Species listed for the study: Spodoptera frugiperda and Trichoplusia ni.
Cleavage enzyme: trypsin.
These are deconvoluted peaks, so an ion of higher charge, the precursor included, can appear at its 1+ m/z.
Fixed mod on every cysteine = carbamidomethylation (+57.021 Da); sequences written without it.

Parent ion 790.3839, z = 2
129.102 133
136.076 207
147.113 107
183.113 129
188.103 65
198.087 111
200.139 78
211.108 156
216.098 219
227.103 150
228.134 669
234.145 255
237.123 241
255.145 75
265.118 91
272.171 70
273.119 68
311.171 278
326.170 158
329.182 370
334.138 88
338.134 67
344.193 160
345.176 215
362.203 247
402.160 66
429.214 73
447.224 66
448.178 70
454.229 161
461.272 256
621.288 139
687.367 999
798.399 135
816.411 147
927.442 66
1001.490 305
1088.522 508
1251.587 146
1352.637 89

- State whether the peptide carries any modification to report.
  Nope.

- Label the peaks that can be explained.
  y1-H2O (129.102); Y immonium (136.076); y1 (147.113); int(NT-CO) (188.103); int(NT-H2O) (198.087); a2 (200.139); b2-NH3 (211.108); int(NT) (216.098); int(EP) (227.103); b2 (228.134); y2 (234.145); int(TY-CO) (237.123); int(TY) (265.118); int(SGQ) (273.119); b3-H2O (311.171); int(PEV) (326.170); b3 (329.182); y3-H2O (344.193); y3-NH3 (345.176); y3 (362.203); int(SGQE) (402.160); int(PEVQ) (454.229); y4 (461.272); y6 (687.367); y7-H2O (798.399); y7 (816.411); y8-NH3 (927.442); y9 (1001.490); y10 (1088.522); y11 (1251.587); y12 (1352.637)

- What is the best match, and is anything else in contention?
  INTYSGQEPEVQSK
Estimated confidence: near certain, 99%

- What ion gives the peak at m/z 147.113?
  m/z 147.113 is y1: the last residue (K), charge 1+.

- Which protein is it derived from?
  SFRICE_009976 (SFRICE_009976, A0A2H1V950, Spodoptera frugiperda), residues 518 to 531 (shared; other genes: 2).